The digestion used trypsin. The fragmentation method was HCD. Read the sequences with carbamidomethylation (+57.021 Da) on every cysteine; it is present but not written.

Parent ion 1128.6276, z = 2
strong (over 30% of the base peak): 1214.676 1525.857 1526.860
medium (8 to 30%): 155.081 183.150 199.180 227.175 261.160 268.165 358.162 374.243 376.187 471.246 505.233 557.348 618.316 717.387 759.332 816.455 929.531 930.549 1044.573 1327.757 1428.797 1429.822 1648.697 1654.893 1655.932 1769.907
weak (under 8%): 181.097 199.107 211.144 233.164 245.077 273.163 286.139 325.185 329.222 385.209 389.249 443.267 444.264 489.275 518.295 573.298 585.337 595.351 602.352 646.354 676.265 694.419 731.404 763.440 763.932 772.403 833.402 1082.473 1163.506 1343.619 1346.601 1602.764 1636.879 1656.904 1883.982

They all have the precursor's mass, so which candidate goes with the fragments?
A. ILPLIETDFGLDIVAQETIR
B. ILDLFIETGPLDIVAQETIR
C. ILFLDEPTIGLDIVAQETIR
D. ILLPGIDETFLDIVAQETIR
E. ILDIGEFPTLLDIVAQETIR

C

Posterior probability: 99%
Matched peaks: 389.249 [y3], 518.295 [y4], 646.354 [y5], 717.387 [y6], 816.455 [y7], 929.531 [y8], 1044.573 [y9], 1214.676 [y11], 1327.757 [y12], 1428.797 [y13], 1525.857 [y14], 763.440 [y14^2], 1654.893 [y15], 1769.907 [y16], 227.175 [b2], 374.243 [b3], 602.352 [b5], 731.404 [b6], 1636.879 [y15-H2O], 199.180 [a2], 181.097 [int. PT-H2O], 199.107 [int. PT], 233.164 [int. LF-CO], 245.077 [int. DE], 261.160 [int. LF], 286.139 [int. GLD], 358.162 [int. LDE], 376.187 [int. FLD], 1526.860 [y14 M+1]